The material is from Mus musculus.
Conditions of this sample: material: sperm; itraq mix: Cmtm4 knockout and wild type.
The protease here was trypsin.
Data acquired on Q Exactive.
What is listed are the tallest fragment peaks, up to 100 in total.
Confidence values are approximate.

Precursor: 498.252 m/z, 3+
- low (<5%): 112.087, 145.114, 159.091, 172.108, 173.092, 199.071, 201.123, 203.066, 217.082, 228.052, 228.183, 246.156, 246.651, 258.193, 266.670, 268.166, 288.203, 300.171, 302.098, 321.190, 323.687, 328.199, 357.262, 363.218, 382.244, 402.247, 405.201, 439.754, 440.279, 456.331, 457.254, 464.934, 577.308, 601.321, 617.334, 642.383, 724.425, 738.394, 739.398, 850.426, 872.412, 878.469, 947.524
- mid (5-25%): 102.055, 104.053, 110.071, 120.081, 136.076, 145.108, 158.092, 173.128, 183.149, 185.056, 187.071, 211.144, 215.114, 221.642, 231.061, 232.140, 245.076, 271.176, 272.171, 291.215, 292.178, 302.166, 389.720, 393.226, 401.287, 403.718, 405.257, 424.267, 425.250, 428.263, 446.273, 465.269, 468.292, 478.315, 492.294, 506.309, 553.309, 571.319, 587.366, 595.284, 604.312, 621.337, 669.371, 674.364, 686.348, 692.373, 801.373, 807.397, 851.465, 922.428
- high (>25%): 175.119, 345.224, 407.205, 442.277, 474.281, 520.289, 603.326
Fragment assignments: y1 +R (175.119); y2 +G (232.140); y3 +L (345.224); y4 +P (442.277); y4++ (221.642); y5 +E (571.319); y6 +D (686.348); y7 +D (801.373); y8 +A (872.412); b1 +[iTRAQ4plex]-F (292.178); b2 +D (407.205); b3 +I (520.289); b4 +T (621.337); b5 +A (692.373); b6 +D (807.397); b7 +D (922.428); y1-NH3 (158.092); y2-NH3 (215.114); y3-NH3 (328.199); y4-H2O (424.267); y4-NH3 (425.250); y5-H2O (553.309); b4-H2O (603.326); b5-H2O (674.364); a3 (492.294); int. TA (173.092); int. PL-CO (183.149); int. AD (187.071); int. DD-CO (203.066); int. PL (211.144); int. DE-CO (217.082); int. DD (231.061); int. DE (245.076); int. PLG (268.166); int. ADD (302.098); immonium E (102.055); immonium R-NH3 (112.087); immonium F (120.081); whole tag (145.108)
Candidates:
1. [iTRAQ4plex]-FDITADDEPLGR, probability 99%
Modifications: an iTRAQ 4-plex tag on the N-terminus
Chemical formula: C62[13C]3H101N16[15N]O23
Matched intensity: 59%
From protein: Peptidyl-prolyl cis-trans isomerase A (Ppia, P17742)
Taxon: Mus musculus
Cleavage: one end was not made by the enzyme
Stretches of unproven order: none